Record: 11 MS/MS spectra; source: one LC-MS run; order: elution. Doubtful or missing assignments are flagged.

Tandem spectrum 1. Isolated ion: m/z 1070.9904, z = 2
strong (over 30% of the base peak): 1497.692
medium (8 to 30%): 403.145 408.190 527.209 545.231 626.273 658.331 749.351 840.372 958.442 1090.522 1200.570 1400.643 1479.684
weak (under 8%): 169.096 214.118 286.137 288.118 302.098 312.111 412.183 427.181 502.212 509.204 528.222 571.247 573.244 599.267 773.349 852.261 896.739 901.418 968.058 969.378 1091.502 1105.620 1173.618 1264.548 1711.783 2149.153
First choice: AATGEDVPAEELGGADLHC(+71.04)SK
Confidence: 0.70
Neutral mass: 2139.966 Da
Marked peaks:
  169.096 PA internal
  288.118 TGE internal
  302.098 GED internal
  312.111 HC(+71.04) internal
  403.145 TGED internal
  408.190 y3
  412.183 b5-H2O
  427.181 PAEE internal
  527.209 b6-H2O
  528.222 y4-NH3
  626.273 b7-H2O
  658.331 y5
  749.351 y14^2+
  773.349 y6
  901.418 y8
  958.442 y9
  1200.570 y11
  1400.643 y13
  1479.684 y14-H2O
  1497.692 y14
  1711.783 y16

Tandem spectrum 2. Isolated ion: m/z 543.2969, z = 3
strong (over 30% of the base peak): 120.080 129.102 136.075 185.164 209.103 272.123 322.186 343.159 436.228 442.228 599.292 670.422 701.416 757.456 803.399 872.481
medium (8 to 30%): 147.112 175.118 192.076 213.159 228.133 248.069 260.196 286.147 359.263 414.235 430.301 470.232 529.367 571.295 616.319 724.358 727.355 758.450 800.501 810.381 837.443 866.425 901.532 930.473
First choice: AHLNYQTVGDVAVIK
Confidence: 0.99
Precursor error: -2.5 ppm; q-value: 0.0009; Neutral mass: 1626.869 Da
Marked peaks:
  129.102 y1-H2O
  136.075 imm Y
  147.112 y1
  185.164 VI-CO internal
  209.103 b2
  213.159 VI internal
  228.133 LN internal
  260.196 y2
  272.123 VGD internal
  322.186 b3
  343.159 GDVA internal
  359.263 y3
  430.301 y4
  436.228 b4
  529.367 y5
  571.295 a5
  599.292 b5
  701.416 y7
  727.355 b6
  810.381 b7-H2O
  901.532 y9

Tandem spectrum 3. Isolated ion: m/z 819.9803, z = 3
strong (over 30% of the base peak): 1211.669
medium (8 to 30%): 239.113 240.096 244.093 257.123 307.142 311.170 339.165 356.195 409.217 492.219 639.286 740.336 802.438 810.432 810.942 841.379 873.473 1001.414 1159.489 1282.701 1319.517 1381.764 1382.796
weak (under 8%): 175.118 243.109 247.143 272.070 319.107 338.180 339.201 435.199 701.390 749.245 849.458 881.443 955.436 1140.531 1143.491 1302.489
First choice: DQEC(+57.02)DTFNQC(+57.02)GTC(+57.02)TTFGQC(+57.02)K at M+1
Confidence: 0.98
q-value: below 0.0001; Neutral mass: 2456.919 Da (M+1 peak)
Marked peaks:
  244.093 b2
  307.142 y2
  319.107 C(+57.02)GT internal
  435.199 y3
  492.219 y4
  639.286 y5
  740.336 y6
  749.245 b6
  841.379 y7
  1001.414 y8
  1159.489 y10
  1302.489 y11-NH3
  1319.517 y11

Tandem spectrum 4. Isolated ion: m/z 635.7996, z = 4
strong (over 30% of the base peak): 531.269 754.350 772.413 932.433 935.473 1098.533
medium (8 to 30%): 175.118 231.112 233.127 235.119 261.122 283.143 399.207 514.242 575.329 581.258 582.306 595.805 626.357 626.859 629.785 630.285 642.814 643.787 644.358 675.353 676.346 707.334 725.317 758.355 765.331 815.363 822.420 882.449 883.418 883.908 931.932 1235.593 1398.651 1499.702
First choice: VGPYFNPHETYHYYQLPVC(+57.02)R
Confidence: 0.99
Precursor error: -2.0 ppm; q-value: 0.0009; Neutral mass: 2539.169 Da
Marked peaks:
  175.118 y1
  233.127 PY-CO internal
  235.119 PH internal
  261.122 PY internal
  514.242 y4-NH3
  531.269 y4
  644.358 y5
  758.355 b7-NH3
  765.331 PHETYH internal
  772.413 y6
  931.932 y14^2+
  932.433 y14^2+ 13C
  935.473 y7
  1098.533 y8
  1235.593 y9
  1398.651 y10
  1499.702 y11

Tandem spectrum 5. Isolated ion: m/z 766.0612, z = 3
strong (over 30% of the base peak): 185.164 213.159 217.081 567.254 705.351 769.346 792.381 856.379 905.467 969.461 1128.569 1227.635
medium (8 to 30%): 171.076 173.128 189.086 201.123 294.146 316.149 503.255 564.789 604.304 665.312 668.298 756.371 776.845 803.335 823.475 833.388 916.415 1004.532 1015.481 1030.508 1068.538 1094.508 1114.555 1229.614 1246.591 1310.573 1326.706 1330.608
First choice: VLIDC(+57.02)LGNKDVVISTTGM(+15.99)TSR at M+1
Confidence: 0.90
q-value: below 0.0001; Neutral mass: 2295.162 Da (M+1 peak)
Marked peaks:
  171.076 ST-H2O internal
  173.128 IS-CO internal
  185.164 a2
  189.086 ST internal
  201.123 IS internal
  213.159 b2
  503.255 y5-CH4SO
  564.789 b10^2+
  567.254 y5
  604.304 y6-CH4SO
  668.298 y6
  705.351 y7-CH4SO
  769.346 y7
  792.381 y8-CH4SO
  856.379 y8
  905.467 y9-CH4SO
  969.461 y9
  1004.532 y10-CH4SO
  1068.538 y10
  1128.569 b10
  1227.635 b11
  1326.706 b12

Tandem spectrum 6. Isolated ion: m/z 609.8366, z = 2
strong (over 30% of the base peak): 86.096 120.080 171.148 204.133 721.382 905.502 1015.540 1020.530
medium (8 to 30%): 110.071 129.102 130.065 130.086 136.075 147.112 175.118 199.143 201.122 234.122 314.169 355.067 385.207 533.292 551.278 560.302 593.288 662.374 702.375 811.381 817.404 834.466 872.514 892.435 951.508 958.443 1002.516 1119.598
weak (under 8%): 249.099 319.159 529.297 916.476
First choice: VVDALGIPIDGK with a sodium ion in place of a proton (+21.982 Da); the site is not settled
Confidence: 0.90
Neutral mass: 1217.659 Da
Marked peaks:
  86.096 imm L/I
  129.102 y1-H2O
  130.086 y1-NH3
  147.112 y1
  171.148 a2
  199.143 b2
  204.133 y2
  314.169 b3
  385.207 b4
  551.278 y5
  560.302 y11^2+
  721.382 y7
  834.466 y8
  905.502 y9
  1002.516 y10-H2O
  1015.540 b10
  1020.530 y10
  1119.598 y11

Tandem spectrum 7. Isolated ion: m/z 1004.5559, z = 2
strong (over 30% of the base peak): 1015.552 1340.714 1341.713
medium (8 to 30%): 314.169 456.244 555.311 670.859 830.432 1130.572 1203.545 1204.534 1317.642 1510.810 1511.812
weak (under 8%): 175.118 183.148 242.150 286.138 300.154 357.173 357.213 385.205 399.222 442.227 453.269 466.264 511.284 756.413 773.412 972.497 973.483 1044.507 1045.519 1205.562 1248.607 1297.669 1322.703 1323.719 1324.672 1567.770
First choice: no peptide assigned
Neutral mass: 2007.097 Da

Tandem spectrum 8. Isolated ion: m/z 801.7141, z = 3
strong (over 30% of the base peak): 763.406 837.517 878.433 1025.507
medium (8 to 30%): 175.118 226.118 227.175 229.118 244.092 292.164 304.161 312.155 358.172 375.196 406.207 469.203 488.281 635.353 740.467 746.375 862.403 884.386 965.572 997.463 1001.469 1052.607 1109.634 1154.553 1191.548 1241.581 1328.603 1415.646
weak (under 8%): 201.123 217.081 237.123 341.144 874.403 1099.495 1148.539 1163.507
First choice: YKNPQDQLSSSEFDQFLAER at M+1
Confidence: 0.99
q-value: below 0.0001; Neutral mass: 2402.120 Da (M+1 peak)
Marked peaks:
  175.118 y1
  201.123 LS internal
  217.081 SE internal
  226.118 PQ internal
  244.092 QD internal
  292.164 b2
  304.161 y2
  341.144 PQD internal
  358.172 y3-NH3
  375.196 y3
  406.207 b3
  469.203 PQDQ internal
  488.281 y4
  635.353 y5
  746.375 y6-NH3
  763.406 y6
  874.403 b7
  878.433 y7
  884.386 b15^2+
  1025.507 y8
  1154.553 y9
  1241.581 y10
  1328.603 y11
  1415.646 y12

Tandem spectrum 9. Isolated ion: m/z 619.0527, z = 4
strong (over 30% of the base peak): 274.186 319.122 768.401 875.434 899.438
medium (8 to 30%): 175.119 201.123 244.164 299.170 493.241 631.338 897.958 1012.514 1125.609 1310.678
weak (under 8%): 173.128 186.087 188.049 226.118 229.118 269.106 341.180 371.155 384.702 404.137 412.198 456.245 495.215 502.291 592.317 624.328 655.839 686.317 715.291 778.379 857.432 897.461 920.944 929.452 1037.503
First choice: C(+57.02)WGM(+15.99)KPSADLGQLIMHEIDVR at M+1
Confidence: 0.98
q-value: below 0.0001; Neutral mass: 2472.182 Da (M+1 peak)
Marked peaks:
  175.119 y1
  186.087 GQ internal
  201.123 DL-CO internal
  229.118 DL internal
  269.106 MH internal
  274.186 y2
  299.170 LGQ internal
  319.122 a2
  371.155 PSAD internal
  384.702 y6^2+
  404.137 b3
  495.215 HEID internal
  502.291 y4
  631.338 y5
  655.839 y11^2+
  768.401 y6
  778.379 b14-H2O^2+
  897.461 y16^2+
  897.958 y16^2+ 13C
  899.438 y7
  1012.514 y8
  1125.609 y9
  1310.678 y11

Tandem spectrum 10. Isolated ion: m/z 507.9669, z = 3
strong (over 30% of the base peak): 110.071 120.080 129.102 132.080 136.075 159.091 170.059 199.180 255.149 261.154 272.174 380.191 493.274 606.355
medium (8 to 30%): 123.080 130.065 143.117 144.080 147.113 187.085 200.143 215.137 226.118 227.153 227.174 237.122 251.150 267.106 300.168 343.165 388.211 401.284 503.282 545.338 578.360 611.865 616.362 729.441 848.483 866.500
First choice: WILLEHLIEINK at M+1
Confidence: 0.50
Also possible: WILLEHLLEINK at M+1, probability 0.50
Neutral mass: 1520.879 Da (M+1 peak)
Marked peaks, taking the likeliest candidate:
  110.071 imm H
  129.102 y1-H2O
  147.113 y1
  159.091 imm W
  261.154 y2
  272.174 a2
  300.168 b2
  380.191 LEH internal
  493.274 LLEH internal
  503.282 y4
  616.362 y5
  729.441 y6
  848.483 y7-H2O
  866.500 y7

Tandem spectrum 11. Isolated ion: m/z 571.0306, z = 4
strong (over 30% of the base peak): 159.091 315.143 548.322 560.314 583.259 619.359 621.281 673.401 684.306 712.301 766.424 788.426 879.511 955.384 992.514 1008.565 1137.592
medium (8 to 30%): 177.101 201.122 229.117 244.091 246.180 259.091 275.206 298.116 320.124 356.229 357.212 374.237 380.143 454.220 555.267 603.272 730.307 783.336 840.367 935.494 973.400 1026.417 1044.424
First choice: EWREEAGDAVEELFAC(+57.02)LKK at M+1
Confidence: 0.99
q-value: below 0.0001; Neutral mass: 2280.093 Da (M+1 peak)
Marked peaks:
  159.091 imm W
  201.122 VE-CO internal
  229.117 VE internal
  244.091 AGD internal
  259.091 EE internal
  275.206 y2
  298.116 b2-H2O
  454.220 b3-H2O
  548.322 y4
  583.259 b4-H2O
  619.359 y5
  712.301 b5-H2O
  730.307 b5
  766.424 y6
  783.336 b6-H2O
  840.367 b7-H2O
  879.511 y7
  955.384 b8-H2O
  973.400 b8
  1008.565 y8
  1026.417 b9-H2O
  1044.424 b9
  1137.592 y9

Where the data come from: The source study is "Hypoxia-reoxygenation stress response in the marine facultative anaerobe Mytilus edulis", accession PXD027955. Sampled organism(s): Mytilus edulis. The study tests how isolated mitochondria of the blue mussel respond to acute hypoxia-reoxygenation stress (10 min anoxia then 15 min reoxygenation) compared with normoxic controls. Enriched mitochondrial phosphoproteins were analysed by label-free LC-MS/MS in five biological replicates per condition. Conditions of this sample: material: digestive gland mitochondria; extract: phosphoprotein enrichment; treatment: hypoxia-reoxygenation (10 min anoxia, 15 min reoxygenation). For digestion, trypsin was used. MS/MS acquired on Q Exactive.